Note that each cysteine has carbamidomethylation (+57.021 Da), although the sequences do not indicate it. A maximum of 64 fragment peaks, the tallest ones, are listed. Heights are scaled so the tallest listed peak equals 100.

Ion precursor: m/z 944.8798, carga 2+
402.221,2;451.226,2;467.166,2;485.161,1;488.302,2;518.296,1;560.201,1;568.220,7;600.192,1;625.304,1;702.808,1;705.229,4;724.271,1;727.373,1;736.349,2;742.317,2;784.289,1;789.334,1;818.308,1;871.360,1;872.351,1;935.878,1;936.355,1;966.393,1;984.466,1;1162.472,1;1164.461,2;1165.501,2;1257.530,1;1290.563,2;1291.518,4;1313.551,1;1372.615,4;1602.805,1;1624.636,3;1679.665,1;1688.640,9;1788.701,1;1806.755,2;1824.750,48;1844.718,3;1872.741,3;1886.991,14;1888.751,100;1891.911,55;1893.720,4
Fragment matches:
ion	m/z
y3	467.166
b5-H2O	560.201
y4	568.220
y5	705.229
y6	818.308
parent-H2O++	935.878
parent-NH3++	936.355
y9	1164.461
b11-CH4SO	1257.530
y13-CH4SO	1624.636
y13	1688.640
parent	1888.751
Matches:
1. TVM(+15.99)DDFAQFLDTCCK, carrying a sodium ion in place of a proton (+21.982 Da) at an undetermined site 40%

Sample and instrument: Derived from Mus musculus. Conditions of this sample: material: sperm from caudal epididymis; time: 8 weeks old; multiplexed genotypes: Tmem232 knockout and wild type. The digestion used trypsin. Analysis was carried out on timsTOF Pro. The software merged each recognised isotope cluster into one peak at charge 1.